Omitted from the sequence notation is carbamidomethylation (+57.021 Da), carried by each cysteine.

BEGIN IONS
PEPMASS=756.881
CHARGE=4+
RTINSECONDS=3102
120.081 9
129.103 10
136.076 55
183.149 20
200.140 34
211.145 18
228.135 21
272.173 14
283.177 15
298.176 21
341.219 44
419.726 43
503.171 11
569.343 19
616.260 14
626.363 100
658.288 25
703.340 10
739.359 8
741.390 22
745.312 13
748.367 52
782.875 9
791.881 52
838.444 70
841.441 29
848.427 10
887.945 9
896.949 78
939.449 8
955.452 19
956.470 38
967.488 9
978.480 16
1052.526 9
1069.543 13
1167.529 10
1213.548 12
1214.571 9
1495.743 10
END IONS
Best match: NLLLSGDNELYPLSPGKDMEPN(deam)GPSLPR, 99%
PTMs: deamidation on N22; Molecular formula: C132H210N34O45S; Theoretical neutral mass: 3023.4910 Da; Explained intensity: 85%; Cleavages seen: 15 of 27; Taxon: Homo sapiens
Fragment assignments: y2 at 272.173 | y5 at 569.343 | y6 at 626.363 | y7 at 741.390 | y8 at 838.444 | y8^2 at 419.726 | y9 at 967.488 | y11 at 1213.548 | y14^2 at 748.367 | y15^2 at 791.881 | y16^2 at 848.427 | y17^2 at 896.949 | y18^2 at 978.480 | b2 at 228.135 | b3 at 341.219 | b9 at 956.470 | b10 at 1069.543 | y14-H2O^2 at 739.359 | y15-H2O^2 at 782.875 | y17-H2O^2 at 887.945 | b9-NH3 at 939.449 | b10-NH3 at 1052.526 | a2 at 200.140 | internal PL-CO at 183.149 | internal PL at 211.145 | internal PGK at 283.177 | internal PLS at 298.176 | internal PGKDME at 658.288 | immonium Y at 136.076

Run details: Derived from Homo sapiens. enzyme=trypsin. Ion dissociation was performed by HCD.